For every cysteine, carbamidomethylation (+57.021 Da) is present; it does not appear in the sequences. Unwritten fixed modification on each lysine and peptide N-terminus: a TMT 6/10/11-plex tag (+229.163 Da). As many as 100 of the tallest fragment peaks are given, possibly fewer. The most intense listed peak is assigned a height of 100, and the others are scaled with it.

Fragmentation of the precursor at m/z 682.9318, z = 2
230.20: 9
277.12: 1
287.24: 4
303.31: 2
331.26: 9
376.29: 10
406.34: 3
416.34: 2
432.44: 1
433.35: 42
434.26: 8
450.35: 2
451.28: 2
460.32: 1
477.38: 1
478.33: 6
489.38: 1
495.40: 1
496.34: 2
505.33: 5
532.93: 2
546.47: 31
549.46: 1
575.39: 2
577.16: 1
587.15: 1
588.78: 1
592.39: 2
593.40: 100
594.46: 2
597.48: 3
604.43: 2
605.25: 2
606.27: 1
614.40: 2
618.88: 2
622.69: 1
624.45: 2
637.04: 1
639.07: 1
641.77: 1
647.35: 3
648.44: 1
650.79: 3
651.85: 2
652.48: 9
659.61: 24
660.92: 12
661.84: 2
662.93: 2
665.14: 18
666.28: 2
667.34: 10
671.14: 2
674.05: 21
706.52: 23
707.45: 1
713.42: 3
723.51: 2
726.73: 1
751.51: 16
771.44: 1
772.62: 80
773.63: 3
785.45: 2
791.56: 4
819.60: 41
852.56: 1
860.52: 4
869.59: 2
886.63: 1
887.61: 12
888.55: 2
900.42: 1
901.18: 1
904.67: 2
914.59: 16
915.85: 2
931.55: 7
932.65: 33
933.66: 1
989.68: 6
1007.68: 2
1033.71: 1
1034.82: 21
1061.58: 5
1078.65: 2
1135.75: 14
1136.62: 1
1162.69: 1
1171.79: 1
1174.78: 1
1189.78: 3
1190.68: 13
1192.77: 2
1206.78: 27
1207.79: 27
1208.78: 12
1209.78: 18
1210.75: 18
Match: TFDLLIGK (prob. 99%)
Monoisotopic mass: 1363.8481 Da
Bond coverage: 7 of 7
Species: Homo sapiens
Measured neutral mass: 1363.849 Da
Marked peaks:
- 376.29: y1
- 433.35: y2
- 546.47: y3
- 659.61: y4
- 772.62: y5
- 887.61: y6
- 1034.82: y7
- 331.26: b1
- 478.33: b2
- 593.40: b3
- 706.52: b4
- 819.60: b5
- 932.65: b6
- 989.68: b7
- 869.59: y6-H2O
- 575.39: b3-H2O
- 914.59: b6-H2O
- 303.31: a1
- 450.35: a2
- 791.56: a5
- 674.05: p-H2O^2
- 434.26: y2 iso1
- 594.46: b3 iso1
- 707.45: b4 iso1
- 773.63: y5 iso1
- 888.55: y6 iso1
- 933.66: b6 iso1

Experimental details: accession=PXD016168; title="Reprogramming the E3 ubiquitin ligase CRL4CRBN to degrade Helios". Sample: Homo sapiens. Recorded for this sample: run type: fraction series; strain: Jurkat; material: cells; health: T-cell acute lymphoblastic leukemia cell line; time: 4 hours; tmt channels: vehicle (DMSO) x3, ALV1 1 µM, ALV2 1 µM; fraction: 13. Enzyme used for proteolysis: trypsin. The instrument in this experiment was Orbitrap Fusion Lumos; ions were fragmented by CID. Fragment masses are of low resolution, good to about 0.5 m/z.